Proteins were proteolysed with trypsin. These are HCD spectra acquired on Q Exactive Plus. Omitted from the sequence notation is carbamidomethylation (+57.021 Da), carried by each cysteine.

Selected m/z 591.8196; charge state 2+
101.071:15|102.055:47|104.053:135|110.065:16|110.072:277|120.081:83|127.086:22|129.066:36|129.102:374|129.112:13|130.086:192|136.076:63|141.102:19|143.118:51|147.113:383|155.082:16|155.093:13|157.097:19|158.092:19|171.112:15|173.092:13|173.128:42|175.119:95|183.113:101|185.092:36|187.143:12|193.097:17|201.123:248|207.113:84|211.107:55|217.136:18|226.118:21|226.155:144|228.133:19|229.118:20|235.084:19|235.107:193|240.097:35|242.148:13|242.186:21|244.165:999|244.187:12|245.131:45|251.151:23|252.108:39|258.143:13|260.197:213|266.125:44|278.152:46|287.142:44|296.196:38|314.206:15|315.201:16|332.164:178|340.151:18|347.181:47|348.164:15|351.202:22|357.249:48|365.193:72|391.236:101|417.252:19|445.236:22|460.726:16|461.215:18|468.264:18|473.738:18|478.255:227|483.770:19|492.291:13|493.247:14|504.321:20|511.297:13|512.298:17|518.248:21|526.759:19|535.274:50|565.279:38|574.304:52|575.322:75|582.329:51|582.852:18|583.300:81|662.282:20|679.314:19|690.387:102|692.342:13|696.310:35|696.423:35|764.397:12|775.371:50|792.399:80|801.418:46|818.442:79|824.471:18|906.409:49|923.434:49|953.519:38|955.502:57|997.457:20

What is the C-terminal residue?
K, lysine.

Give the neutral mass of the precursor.
Taking the proton mass 1.00728 off the m/z and then multiplying by 2 gives 1181.625 Da.

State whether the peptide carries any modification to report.
No modification to report.

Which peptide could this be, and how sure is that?
LNHQGELMLK
Confidence in the match: confident
Alternative assignments: nothing close

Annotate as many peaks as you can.
ion	m/z
y1	147.113
y1-H2O	129.102
H immonium	110.072
y8^2	478.255
y2	260.197
y1-NH3	130.086
M immonium	104.053
y6	690.387
y3	391.236
p-NH3^2	583.300
b7	792.399
y7	818.442
b3	365.193
y8	955.502
b2-NH3	211.107
b7-NH3	775.371
y9^2	535.274
b8	923.434
b8-NH3	906.409
E immonium	102.055
b3-H2O	347.181
y7-NH3	801.418
y2-H2O	242.186
y4	504.321
b6-NH3	662.282
b6	679.314
b2	228.133
y9-NH3^2	526.759
b3-NH3	348.164
Q immonium	101.071
b4	493.247

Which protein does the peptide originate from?
Microtubule-actin cross-linking factor 1, isoforms 6/7 (MACF1, O94854), residues 2300 to 2309.

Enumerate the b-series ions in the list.
b2, b3, b4, b6, b7 and b8.

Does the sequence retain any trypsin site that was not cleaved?
Missed cleavages: none.